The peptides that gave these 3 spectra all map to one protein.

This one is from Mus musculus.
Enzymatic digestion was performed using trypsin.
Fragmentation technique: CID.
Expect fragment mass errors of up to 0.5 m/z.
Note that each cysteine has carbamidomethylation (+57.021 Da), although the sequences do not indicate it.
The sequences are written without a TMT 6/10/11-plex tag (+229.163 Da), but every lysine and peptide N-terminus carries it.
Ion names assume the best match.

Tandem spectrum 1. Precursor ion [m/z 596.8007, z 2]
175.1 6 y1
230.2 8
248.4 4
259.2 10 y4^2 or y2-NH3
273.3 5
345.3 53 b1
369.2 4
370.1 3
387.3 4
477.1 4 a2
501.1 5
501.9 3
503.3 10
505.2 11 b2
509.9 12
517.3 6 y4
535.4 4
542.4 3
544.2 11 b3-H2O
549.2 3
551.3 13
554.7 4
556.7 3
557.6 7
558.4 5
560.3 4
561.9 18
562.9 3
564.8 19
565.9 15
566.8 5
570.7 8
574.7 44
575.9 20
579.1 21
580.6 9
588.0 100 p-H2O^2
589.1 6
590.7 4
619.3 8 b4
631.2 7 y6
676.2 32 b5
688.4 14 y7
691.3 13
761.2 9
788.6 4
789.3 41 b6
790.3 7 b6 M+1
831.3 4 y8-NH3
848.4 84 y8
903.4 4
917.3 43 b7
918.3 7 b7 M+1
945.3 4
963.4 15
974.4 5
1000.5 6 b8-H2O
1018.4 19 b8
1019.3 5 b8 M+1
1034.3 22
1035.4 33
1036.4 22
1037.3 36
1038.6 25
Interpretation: DCGGGLQTR
Posterior probability: 0.99

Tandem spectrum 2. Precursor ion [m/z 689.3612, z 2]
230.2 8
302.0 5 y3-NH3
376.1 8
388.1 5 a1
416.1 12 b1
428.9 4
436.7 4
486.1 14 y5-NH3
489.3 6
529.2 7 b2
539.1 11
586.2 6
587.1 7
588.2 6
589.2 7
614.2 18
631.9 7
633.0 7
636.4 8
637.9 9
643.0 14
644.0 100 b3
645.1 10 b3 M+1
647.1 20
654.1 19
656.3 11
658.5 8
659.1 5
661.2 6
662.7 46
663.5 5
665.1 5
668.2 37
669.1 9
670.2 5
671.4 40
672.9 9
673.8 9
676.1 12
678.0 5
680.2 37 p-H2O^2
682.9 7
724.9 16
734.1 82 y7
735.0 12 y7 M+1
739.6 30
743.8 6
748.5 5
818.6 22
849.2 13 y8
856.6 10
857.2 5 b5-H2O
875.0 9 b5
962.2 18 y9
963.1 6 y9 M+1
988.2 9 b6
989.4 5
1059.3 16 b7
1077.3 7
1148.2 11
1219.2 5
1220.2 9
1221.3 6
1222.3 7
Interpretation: WLDACLAGSR
Posterior probability: 0.99

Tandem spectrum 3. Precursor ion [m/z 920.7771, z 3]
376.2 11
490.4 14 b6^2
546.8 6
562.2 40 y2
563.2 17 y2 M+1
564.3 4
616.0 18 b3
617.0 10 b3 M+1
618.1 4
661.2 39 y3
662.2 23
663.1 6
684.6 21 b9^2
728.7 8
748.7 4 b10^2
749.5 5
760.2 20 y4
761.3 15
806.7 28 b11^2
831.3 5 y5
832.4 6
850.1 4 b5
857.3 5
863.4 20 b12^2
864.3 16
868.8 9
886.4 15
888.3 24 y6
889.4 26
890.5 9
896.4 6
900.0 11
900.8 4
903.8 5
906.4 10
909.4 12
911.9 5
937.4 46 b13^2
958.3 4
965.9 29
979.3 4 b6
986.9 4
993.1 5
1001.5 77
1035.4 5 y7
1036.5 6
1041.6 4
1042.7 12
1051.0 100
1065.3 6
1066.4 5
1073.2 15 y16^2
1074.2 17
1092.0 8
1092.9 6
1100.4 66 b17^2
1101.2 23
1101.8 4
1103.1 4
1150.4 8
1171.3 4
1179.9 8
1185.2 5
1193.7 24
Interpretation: CPEPHEICDEDNFGAVVWK
Posterior probability: 0.99

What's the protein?
Adhesion G protein-coupled receptor B1 (Adgrb1, Q3UHD1).